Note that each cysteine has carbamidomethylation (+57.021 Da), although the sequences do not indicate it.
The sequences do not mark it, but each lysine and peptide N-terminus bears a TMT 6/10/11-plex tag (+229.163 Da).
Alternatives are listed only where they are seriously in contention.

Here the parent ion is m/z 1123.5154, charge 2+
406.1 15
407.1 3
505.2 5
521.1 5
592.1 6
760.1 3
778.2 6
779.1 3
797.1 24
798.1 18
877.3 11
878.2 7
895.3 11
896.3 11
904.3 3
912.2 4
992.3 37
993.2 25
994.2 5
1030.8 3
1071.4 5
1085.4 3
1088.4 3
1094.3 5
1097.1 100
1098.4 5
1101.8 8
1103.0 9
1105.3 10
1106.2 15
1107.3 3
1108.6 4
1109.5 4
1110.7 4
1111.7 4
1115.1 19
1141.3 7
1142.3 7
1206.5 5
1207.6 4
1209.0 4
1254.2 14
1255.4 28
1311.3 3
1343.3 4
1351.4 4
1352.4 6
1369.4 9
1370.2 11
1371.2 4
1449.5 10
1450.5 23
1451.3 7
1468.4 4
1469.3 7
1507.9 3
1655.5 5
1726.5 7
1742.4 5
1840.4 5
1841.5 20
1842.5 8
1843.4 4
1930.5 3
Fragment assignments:
- y3, 406.1
- y4, 521.1
- y6, 797.1
- y7, 912.2
- y9, 1141.3
- y10, 1254.2
- y11, 1369.4
- y12, 1468.4
- b3, 505.2
- b4, 592.1
- b5, 778.2
- b6, 877.3
- b7, 992.3
- b8, 1105.3
- b9, 1206.5
- b11, 1449.5
- y11-H2O, 1351.4
- y11-NH3, 1352.4
- y12-H2O, 1450.5
- b5-H2O, 760.1
- precursor-NH3++, 1115.1
- y3 isotope, 407.1
- b6 isotope, 878.2
- b7 isotope, 993.2
- b9 isotope, 1207.6
- y12-H2O isotope, 1451.3
Candidate: SSTSWVDITQDFEDACR [0.99]
Modifications: only the fixed ones | Precursor mass error: +0.1 ppm | Intensity explained: 44% | Bonds covered: 11 of 16 | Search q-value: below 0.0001 | Measured neutral mass: 2245.016 Da

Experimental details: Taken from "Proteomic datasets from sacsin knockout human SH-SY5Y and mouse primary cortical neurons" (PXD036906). Organism(s): Mus musculus. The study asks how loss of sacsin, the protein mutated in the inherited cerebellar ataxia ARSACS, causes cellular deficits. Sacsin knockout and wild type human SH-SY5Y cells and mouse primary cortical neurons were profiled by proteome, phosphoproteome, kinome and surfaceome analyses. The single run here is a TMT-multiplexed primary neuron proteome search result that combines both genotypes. Enzyme used for proteolysis: trypsin. Spectra were acquired by CID fragmentation. Fragment masses are of low resolution, good to about 0.5 m/z.